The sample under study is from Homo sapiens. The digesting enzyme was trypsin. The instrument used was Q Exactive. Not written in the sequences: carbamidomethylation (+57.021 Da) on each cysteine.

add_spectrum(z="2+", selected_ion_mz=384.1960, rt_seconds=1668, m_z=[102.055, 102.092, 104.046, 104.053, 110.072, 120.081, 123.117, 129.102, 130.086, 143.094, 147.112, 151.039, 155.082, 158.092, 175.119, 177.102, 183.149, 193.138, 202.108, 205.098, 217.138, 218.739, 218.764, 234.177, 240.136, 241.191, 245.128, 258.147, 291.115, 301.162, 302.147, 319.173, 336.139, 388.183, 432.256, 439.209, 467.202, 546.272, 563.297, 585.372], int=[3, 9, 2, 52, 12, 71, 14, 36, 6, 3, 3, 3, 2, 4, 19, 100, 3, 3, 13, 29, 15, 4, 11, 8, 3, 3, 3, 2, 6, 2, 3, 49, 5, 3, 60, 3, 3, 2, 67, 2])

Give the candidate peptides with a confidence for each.
GFMLGSR (prob. 95%)

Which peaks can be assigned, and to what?
| m/z | ion |
|---|---|
| 175.119 | y1 |
| 319.173 | y3 |
| 432.256 | y4 |
| 563.297 | y5 |
| 205.098 | b2 |
| 336.139 | b3 |
| 158.092 | y1-NH3 |
| 245.128 | y2-NH3 |
| 301.162 | y3-H2O |
| 302.147 | y3-NH3 |
| 546.272 | y5-NH3 |
| 177.102 | a2 |
| 240.136 | int LGS-H2O |
| 258.147 | int LGS |
| 104.053 | immonium M |
| 120.081 | immonium F |

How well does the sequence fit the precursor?
The calculated m/z comes out at 384.1971, for an error of -2.8 ppm.

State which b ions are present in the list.
b2 and b3.

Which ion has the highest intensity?
The signal at m/z 177.102 corresponds to a2, namely the first 2 residues (GF), charge 1+, minus CO.